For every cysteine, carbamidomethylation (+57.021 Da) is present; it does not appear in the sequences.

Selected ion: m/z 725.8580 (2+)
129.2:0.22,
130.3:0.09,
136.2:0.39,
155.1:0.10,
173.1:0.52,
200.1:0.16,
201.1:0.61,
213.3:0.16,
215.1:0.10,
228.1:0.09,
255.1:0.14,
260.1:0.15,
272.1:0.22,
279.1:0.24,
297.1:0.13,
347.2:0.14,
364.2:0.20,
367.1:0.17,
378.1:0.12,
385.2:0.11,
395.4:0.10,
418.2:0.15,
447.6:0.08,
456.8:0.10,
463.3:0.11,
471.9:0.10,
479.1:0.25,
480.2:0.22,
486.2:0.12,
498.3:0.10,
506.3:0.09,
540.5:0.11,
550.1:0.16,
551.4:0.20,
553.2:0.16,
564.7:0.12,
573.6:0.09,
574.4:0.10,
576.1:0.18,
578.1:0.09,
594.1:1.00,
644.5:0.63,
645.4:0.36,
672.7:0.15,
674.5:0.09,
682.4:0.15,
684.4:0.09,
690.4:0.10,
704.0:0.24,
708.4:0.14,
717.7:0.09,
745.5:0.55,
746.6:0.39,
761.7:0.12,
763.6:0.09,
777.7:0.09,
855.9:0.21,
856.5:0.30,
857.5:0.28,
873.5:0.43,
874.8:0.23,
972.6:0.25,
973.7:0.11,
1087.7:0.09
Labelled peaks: y4+ = 418.2, y6+ = 644.5, y7+ = 745.5, y8+ = 873.5, y9+ = 972.6, y10+ = 1087.7, y12++ = 690.4, b2+ = 201.1, b3+ = 364.2, b4+ = 479.1, y1-H2O+ = 129.2, y8-NH3+ = 856.5, a2+ = 173.1, y3+ or b3-NH3+ = 347.2, immonium Y = 136.2, y9+ M+1 = 973.7
Peptide candidates:
1) AEYDVQTPEASLK (confidence 0.99)
Modifications: none | Elemental formula: C63H99N15O24 | Calculated mass: 1449.6987 Da | Precursor mass error: +1.9 ppm | Explained intensity: 38% | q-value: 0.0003 | Observed mass: 1449.701 Da | Order not fixed by the main ion series: P8-E9, A10-K13

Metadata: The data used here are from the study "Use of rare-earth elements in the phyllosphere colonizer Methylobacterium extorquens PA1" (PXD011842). This sample is of Methylorubrum extorquens PA1 origin. The sample: strain: PA1; material: bacterial cells. The proteins underwent trypsin digestion. Acquired on Orbitrap Fusion with HCD. Fragment m/z values are accurate only to about 0.5.